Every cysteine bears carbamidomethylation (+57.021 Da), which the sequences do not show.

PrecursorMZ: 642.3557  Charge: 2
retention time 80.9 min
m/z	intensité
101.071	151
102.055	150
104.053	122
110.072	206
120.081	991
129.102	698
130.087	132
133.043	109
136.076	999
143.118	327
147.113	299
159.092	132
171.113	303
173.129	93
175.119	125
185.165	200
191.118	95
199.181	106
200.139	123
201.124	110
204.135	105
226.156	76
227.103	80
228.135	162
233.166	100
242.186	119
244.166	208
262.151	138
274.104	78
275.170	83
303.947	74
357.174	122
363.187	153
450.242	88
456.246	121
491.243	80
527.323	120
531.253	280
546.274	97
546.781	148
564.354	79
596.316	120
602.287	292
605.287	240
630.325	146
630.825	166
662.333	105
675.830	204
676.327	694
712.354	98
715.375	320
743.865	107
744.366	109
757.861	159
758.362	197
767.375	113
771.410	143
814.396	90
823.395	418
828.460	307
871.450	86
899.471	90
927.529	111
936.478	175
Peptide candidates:
* GGLEVILAPGDSR	very likely, 90%
Chemical formula: C55H94N16O19
Monoisotopic mass: 1282.6881 Da
Intensity explained: 18%
Protein: Hemicentin-2 (Hmcn2, A2AJ76)
Location: 735-747
Neutral mass: 1282.697 Da
Order taken from the database: G1-L3, P9-D11
Matched peaks:
715.375  y(7)
828.460  y(8)
602.287  y(6)
531.253  y(5)
228.135  b(3)
102.055  Imm-E
262.151  y(2)
175.119  y(1)
200.139  a(3)
357.174  b(4)
456.246  b(5)
927.529  y(9)

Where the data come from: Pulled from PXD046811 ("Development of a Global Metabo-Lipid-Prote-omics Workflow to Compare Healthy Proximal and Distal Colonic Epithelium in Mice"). Sample source (organism): Mus musculus. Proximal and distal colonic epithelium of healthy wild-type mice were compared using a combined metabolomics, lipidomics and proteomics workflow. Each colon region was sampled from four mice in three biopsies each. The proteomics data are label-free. Conditions of this sample: genotype: wild type; health: healthy. The protease here was trypsin. Setup: Q Exactive HF-X, HCD.